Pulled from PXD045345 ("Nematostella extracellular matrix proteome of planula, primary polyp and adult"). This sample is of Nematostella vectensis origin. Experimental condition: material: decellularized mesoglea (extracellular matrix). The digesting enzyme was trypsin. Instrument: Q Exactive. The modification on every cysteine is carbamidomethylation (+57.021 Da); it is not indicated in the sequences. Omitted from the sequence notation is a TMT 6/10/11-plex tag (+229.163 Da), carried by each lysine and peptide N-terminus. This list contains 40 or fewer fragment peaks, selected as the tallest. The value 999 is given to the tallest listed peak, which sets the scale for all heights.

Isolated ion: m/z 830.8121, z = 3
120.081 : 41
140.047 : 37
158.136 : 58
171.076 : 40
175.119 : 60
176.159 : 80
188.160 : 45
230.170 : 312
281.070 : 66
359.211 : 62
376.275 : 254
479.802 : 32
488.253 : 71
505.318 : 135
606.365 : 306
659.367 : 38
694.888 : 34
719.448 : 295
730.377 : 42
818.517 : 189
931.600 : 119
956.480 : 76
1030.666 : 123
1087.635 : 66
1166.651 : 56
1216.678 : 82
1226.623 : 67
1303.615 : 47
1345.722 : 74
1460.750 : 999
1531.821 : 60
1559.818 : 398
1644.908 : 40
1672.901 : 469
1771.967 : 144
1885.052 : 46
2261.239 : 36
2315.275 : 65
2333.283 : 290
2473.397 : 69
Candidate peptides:
- EEIKEEEDVLVLTEK | 99%
Molecular formula: C102[13C]12H191N20[15N]3O37
Error: +2.4 ppm
Explained intensity: 77%
Neutral mass: 2489.414 Da
Cleavage: one end was not made by the enzyme
Residues whose order the peaks leave open: I3-K4
Peak identities: 1460.750 (b8), 1672.901 (b10), 1559.818 (b9), 230.170 (whole tag), 606.365 (y3), 719.448 (y4), 376.275 (y1), 818.517 (y5), 1771.967 (b11), 505.318 (y2), 1030.666 (y7), 931.600 (y6), 1216.678 (b6), 1345.722 (b7), 488.253 (b2), 1087.635 (b5), 359.211 (b1), 1531.821 (a9), 1885.052 (b12), 1644.908 (a10), 479.802 (b4 2+)